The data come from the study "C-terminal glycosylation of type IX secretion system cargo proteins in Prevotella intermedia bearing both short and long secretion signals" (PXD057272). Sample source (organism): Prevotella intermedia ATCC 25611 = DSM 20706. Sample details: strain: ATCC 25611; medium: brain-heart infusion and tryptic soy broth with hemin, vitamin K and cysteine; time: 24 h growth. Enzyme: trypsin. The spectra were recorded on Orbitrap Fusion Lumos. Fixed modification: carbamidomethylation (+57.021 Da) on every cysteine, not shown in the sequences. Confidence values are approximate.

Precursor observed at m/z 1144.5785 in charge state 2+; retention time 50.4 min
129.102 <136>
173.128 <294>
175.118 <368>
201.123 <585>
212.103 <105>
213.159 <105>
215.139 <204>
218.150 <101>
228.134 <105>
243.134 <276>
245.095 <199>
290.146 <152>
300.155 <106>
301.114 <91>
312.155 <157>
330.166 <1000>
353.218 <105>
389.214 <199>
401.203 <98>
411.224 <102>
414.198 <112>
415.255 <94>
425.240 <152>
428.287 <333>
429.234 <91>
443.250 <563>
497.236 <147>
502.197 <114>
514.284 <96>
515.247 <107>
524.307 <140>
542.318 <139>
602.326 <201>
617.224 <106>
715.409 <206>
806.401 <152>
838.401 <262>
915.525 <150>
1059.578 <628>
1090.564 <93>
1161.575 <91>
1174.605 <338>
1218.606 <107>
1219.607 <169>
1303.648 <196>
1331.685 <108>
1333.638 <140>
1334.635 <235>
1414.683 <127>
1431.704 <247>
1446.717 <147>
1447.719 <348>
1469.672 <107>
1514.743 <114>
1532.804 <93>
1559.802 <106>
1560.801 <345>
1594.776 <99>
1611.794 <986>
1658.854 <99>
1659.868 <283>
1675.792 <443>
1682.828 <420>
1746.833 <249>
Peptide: SLELVAPM(ox)QEDGSSLLNVVDR (99%)
Molecular formula: C96H162N26O36S; Calculated mass: 2287.1366 Da; Error: +2.6 ppm; Explained intensity: 69%; Bonds covered: 15 of 20; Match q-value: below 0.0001; Organism: Prevotella intermedia; Neutral mass: 2287.142 Da; Order not fixed by the main ion series: S1-L2, P7-M8, G12-S13, S14-L15, N17-V18
Peak annotations: y1 = 175.118, y2 = 290.146, y3 = 389.214, y5 = 602.326, y6 = 715.409, y8 = 915.525, y10 = 1059.578, y11 = 1174.605, y12 = 1303.648, y13 = 1431.704, y15 = 1675.792, y15++ = 838.401, y16 = 1746.833, b2 = 201.123, b3 = 330.166, b4 = 443.250, b5 = 542.318, y13-NH3 = 1414.683, y14-CH4SO = 1514.743, y15-CH4SO = 1611.794, y15-CH4SO++ = 806.401, y16-CH4SO = 1682.828, b3-H2O = 312.155, b4-H2O = 425.240, b5-H2O = 524.307, a2 = 173.128, a4 = 415.255, internal-LV = 213.159, internal-LE-CO = 215.139, internal-LN = 228.134, internal-LE = 243.134, internal-PM(ox) = 245.095, internal-PM(ox)QE = 502.197, internal-PM(ox)QED = 617.224